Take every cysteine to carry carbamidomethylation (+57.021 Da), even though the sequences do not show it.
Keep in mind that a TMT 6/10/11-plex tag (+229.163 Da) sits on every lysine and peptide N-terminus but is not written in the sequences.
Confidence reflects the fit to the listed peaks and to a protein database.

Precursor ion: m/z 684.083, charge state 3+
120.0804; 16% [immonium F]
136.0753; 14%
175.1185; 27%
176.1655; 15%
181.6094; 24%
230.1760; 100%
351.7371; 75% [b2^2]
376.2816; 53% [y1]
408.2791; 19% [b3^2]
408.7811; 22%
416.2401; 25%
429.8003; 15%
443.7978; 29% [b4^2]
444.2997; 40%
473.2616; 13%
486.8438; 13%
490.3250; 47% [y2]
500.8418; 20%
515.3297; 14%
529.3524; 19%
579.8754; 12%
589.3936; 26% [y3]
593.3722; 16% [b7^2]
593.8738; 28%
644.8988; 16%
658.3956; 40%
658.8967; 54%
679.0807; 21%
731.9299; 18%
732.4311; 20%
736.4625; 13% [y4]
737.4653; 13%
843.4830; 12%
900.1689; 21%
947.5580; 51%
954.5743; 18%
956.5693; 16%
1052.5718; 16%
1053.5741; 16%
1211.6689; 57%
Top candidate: KDIALGEEFVNK, probability 99%
PTMs: only the fixed ones; Matched intensity: 27%; Bonds covered: 8 of 11; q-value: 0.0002; Protein: Malate dehydrogenase (mdh, P61891); Location: 301-312; Neutral mass: 2049.227 Da; Stretches of unproven order: K1-D2, L5-E7

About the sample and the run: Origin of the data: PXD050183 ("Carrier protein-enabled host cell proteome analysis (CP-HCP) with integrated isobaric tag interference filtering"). Organism of origin: Escherichia coli. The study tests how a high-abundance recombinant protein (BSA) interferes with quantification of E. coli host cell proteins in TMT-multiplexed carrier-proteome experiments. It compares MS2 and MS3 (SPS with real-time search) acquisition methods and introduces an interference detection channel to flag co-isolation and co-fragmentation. DH5-alpha E. coli grown in LB, lysed, trypsin-digested, TMT-labelled and multiplexed with varying carrier proteome and BSA; analysed on Orbitrap Fusion by data-dependent MS2 or SPS-MS3 with real-time search. The sample: strain: DH5-alpha; material: cell lysate digest; medium: LB broth. The peptides come from proteins digested with trypsin. The instrument in this experiment was Orbitrap Fusion; ions were fragmented by HCD.